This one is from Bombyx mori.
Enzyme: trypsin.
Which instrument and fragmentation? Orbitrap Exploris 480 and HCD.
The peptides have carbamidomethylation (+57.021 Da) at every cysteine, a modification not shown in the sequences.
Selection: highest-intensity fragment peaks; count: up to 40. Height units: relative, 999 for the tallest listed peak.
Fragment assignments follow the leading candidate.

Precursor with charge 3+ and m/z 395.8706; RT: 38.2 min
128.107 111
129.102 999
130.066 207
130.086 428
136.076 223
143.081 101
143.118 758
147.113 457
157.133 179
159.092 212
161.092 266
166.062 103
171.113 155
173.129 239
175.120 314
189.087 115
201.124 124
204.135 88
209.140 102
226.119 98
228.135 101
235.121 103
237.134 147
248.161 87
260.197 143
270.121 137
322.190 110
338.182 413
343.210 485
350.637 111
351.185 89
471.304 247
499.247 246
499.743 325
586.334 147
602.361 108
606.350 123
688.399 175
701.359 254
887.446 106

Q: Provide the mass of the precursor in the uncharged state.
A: Applying (m/z − 1.00728) × 3 yields 1184.590 Da.

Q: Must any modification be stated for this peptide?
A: No, none to report.

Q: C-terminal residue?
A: Residue: arginine (R).

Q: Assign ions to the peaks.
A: a2 (143.118), W immonium (159.092), b2 (171.113), y1 (175.120), y3 (343.210), y6++ (351.185), y4 (471.304), y8-H2O++ (499.247), y8-NH3++ (499.743), y5 (586.334), y6 (701.359), y7 (887.446)

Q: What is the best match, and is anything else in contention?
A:
* AVQWDDKPAR, 99%